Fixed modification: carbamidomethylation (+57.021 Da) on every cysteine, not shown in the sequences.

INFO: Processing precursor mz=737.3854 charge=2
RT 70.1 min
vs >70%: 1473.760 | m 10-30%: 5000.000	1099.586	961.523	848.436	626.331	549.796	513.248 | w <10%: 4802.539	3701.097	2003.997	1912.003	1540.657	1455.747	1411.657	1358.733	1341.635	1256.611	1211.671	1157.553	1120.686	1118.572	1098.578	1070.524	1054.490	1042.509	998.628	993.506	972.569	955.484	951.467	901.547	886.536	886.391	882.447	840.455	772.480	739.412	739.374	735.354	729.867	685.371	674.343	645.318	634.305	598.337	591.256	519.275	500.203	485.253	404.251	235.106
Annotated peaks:
404.251 → y4+
519.275 → y5+ +D
634.305 → y6+ +D
735.354 → y7+ +T
848.436 → y8+ +I
961.523 → y9+ +I
1098.578 → y10+ +H
549.796 → y10++
1211.671 → y11+ +L
1358.733 → y12+ +F
513.248 → b4+
626.331 → b5+ +I
739.412 → b6+ +I
840.455 → b7+ +T
955.484 → b8+ +D
1070.524 → b9+ +D
1157.553 → b10+ +S
1256.611 → b11+ +V
235.106 → a2+
485.253 → a4+
598.337 → a5+
1473.760 → precursor+
Candidate sequences:
1) DFLHIITDDSVAK - firm
Mods: none; Chemical formula: C66H104N16O22; Calculated mass: 1472.7511 Da; Precursor error: +3.5 ppm; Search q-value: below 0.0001

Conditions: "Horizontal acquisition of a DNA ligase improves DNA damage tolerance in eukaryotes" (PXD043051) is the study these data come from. Species sampled: Adineta vaga. Recorded for this sample: material: whole animal soluble protein extract. Proteolytic enzyme: trypsin. The measurements were made on timsTOF Pro.